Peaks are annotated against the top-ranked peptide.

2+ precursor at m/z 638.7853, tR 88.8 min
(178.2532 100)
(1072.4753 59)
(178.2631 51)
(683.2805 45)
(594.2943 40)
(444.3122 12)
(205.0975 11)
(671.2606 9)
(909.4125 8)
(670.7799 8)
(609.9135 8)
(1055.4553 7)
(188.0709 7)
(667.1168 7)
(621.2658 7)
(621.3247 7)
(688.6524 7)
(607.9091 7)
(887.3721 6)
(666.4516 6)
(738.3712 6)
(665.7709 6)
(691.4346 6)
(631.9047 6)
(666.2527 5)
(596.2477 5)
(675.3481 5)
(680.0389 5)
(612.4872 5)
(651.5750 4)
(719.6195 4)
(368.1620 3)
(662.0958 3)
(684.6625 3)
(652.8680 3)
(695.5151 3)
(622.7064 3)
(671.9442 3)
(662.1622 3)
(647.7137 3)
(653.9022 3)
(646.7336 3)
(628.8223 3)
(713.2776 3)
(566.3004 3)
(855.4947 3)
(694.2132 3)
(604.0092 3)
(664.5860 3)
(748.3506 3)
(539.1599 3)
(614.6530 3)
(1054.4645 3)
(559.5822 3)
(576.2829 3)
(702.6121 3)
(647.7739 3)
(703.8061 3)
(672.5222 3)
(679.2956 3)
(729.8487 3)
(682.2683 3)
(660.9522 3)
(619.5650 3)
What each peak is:
y1 +W: 205.0975
y2 +Y: 368.1620
y4 +NN: 596.2477
y5 +S: 683.2805
y7 +GF: 887.3721
b5: 594.2943
b8 +SNN: 909.4125
b9 +Y: 1072.4753
y5-NH3: 666.2527
b5-H2O: 576.2829
b9-H2O: 1054.4645
b9-NH3: 1055.4553
a5: 566.3004
Shortlist:
- EIFGFSNNYW (0.99)
Chemical formula: C62H77N13O17
Theoretical neutral mass: 1275.5560 Da
Backbone bonds with an ion: 5 of 9
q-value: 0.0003
Protein match: Sister chromatid cohesion protein DCC1 (DSCC1, Q9BVC3)
Taxon: Homo sapiens
Precursor neutral mass: 1275.556 Da

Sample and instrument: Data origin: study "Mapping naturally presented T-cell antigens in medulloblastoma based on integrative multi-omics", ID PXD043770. Organism: Homo sapiens. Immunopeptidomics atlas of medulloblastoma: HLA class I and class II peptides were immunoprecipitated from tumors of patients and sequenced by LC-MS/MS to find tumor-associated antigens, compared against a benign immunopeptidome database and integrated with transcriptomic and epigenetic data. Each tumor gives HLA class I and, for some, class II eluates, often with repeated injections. Sample details: material: brain tumor tissue; clinical group: medulloblastoma; extract: HLA class I immunoprecipitation (W6/32). The experiment did not involve protease digestion of the sample. Instrument: Orbitrap Fusion Lumos, CID.